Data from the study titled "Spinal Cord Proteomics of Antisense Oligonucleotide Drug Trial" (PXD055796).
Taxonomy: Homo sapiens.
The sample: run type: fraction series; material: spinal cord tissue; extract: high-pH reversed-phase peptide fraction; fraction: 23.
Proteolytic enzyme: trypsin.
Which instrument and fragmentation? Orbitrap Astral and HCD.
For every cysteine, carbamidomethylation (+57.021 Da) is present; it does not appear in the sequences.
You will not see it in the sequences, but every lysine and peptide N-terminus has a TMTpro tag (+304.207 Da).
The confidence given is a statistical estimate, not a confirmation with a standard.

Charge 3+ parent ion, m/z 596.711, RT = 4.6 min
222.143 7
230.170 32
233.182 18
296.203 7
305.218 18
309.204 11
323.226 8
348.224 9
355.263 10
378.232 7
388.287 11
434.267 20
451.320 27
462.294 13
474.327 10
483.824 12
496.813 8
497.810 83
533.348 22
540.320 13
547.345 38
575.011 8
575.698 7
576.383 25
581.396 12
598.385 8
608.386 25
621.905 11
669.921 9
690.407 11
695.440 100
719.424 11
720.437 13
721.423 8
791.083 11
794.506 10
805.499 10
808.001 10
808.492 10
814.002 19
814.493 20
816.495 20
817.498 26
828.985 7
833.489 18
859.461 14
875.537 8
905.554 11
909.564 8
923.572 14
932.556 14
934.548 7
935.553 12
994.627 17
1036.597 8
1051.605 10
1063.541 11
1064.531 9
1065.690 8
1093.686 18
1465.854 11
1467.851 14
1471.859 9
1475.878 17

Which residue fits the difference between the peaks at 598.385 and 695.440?
The observed gap, 97.055, agrees with the residue mass of proline (P), 97.053.

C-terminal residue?
The residue is lysine (K).

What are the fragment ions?
451.320	y1 +K
598.385	y2 +F
695.440	y3 +P
348.224	y3++
794.506	y4 +V
1051.605	y7 +GEA
923.572	b3 +KGE
462.294	b3++
994.627	b4 +A
497.810	b4++
1093.686	b5 +V
547.345	b5++
1065.690	a5

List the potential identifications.
1. KGEAVPFK | 99%

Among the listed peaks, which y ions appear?
y1, y2, y3, y4 and y7.